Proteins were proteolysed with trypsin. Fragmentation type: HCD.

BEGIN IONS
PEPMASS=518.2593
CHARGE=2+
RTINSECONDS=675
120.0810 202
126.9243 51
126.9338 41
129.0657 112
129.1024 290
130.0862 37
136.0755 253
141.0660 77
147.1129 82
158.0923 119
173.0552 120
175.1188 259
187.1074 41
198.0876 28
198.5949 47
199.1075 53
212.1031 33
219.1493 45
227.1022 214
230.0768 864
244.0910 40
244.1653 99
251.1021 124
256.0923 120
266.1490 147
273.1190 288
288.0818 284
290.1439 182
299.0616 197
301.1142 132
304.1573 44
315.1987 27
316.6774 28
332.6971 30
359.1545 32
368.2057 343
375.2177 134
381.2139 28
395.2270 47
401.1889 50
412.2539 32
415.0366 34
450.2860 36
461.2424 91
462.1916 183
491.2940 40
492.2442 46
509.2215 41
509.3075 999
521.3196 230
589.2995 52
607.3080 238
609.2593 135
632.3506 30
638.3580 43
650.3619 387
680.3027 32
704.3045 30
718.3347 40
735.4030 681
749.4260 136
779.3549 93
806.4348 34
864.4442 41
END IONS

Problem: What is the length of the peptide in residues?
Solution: The peptide has 11 residues.

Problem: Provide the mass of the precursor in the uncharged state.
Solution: Mass (neutral) 1034.504 Da, computed as (m/z − 1.00728) × 2.

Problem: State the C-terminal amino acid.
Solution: Lysine (K).

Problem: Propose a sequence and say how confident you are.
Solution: GGDAPEPPAPK 99%

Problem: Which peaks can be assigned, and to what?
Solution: 129.1024 y1-H2O, 130.0862 y1-NH3, 147.1129 y1, 230.0768 b3, 244.0910 internal GDA, 244.1653 y2, 266.1490 internal PPA, 273.1190 a4, 301.1142 b4, 315.1987 y3, 368.2057 y7^2, 395.2270 y4-NH3, 412.2539 y4, 461.2424 y9^2, 492.2442 internal PEPPA, 509.3075 y5, 589.2995 internal PEPPAP, 638.3580 y6, 735.4030 y7, 806.4348 y8

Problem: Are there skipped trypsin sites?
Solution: Missed cleavages: none.

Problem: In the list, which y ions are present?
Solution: y1, y2, y3, y4, y5, y6, y7, y8 and y9.

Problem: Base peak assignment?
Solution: The ion y5 gives the peak at m/z 509.3075; it corresponds to the last 5 residues (PPAPK), charge 1+.